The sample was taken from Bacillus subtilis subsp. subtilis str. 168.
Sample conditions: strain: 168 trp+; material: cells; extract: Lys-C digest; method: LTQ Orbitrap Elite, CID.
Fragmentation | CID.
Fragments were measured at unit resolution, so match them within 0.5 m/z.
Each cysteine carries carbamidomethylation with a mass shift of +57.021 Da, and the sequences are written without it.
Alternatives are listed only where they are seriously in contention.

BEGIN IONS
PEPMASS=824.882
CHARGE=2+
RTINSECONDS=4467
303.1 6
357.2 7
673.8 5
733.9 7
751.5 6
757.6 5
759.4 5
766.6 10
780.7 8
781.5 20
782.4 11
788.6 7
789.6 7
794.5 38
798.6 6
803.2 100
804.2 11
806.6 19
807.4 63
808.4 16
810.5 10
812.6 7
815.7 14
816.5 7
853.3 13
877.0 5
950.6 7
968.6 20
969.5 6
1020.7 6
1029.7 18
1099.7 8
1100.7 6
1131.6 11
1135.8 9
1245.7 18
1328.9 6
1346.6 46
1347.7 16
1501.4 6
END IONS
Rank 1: MK[+43.0058]TNYDSFEETIK (prob. 50%); alternatively [+43.0058]-MKTNYDSFEETIK (prob. 35%)
Localization is not certain.
Source protein: Uncharacterized membrane protein YhaH (yhaH, O07516)
Taxon: Bacillus subtilis
Observed mass: 1647.749 Da
Assigned peaks (top candidate):
303.1,b(2)
673.8,y(11)²⁺
759.4,y(12)²⁺
766.6,y(6)
815.7,parent-H2O²⁺
853.3,y(7)
950.6,y(8)-H2O
968.6,y(8)
969.5,y(8) isotope
1131.6,y(9)
1245.7,y(10)
1346.6,y(11)
1347.7,y(11) isotope